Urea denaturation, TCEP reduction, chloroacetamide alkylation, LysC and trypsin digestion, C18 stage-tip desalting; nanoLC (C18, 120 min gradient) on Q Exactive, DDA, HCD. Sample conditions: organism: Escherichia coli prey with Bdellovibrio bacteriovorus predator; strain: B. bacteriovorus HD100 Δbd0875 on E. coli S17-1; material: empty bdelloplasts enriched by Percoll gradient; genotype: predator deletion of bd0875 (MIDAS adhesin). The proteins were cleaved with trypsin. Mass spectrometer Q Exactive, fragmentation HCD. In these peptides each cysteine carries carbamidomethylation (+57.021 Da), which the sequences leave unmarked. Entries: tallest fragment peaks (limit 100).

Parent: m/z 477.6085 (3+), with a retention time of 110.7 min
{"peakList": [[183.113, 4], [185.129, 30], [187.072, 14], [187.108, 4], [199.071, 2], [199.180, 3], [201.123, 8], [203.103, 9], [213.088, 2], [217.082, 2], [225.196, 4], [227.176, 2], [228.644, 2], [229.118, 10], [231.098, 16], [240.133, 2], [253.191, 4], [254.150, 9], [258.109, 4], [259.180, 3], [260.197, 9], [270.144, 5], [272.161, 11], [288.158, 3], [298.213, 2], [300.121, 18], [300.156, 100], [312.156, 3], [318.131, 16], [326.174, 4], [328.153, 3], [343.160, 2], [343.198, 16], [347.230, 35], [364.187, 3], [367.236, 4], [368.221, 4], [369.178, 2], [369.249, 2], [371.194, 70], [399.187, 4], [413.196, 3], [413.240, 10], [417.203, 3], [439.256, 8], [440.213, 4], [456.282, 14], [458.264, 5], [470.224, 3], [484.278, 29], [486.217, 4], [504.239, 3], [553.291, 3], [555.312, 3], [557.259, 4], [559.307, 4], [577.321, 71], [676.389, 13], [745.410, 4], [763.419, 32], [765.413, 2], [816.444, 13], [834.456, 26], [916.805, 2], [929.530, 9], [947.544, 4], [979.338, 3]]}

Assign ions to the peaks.
300.156 = b3, 577.321 = y5, 371.194 = b4, 347.230 = y3, 763.419 = y7, 185.129 = b2, 484.278 = b5, 834.456 = y8, 300.121 = int(TES-H2O), 231.098 = int(TE), 318.131 = int(TES), 343.198 = a4, 456.282 = a5, 187.072 = int(DA), 676.389 = y6, 816.444 = y8-H2O, 272.161 = a3, 229.118 = int(LD), 413.240 = int(LDAI), 929.530 = y9-H2O, 260.197 = y2, 203.103 = int(TE-CO), 201.123 = int(VT), 270.144 = int(SVT-H2O), 458.264 = y4-H2O, 947.544 = y9, 559.307 = y5-H2O, 183.113 = int(VT-H2O), 187.108 = int(SV), 745.410 = y7-H2O, 288.158 = int(SVT), 199.180 = int(II-CO), 369.249 = int(AIIA), 199.071 = int(ES-H2O), 227.176 = int(II), 213.088 = int(TE-H2O), 217.082 = int(ES), 298.213 = int(AII)

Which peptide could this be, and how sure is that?
ALDAIIASVTESLK
Confidence in the match: 0.99
Also possible: none in contention

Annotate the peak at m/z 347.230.
You are looking at y3 at m/z 347.230, which corresponds to the last 3 residues (SLK), charge 1+.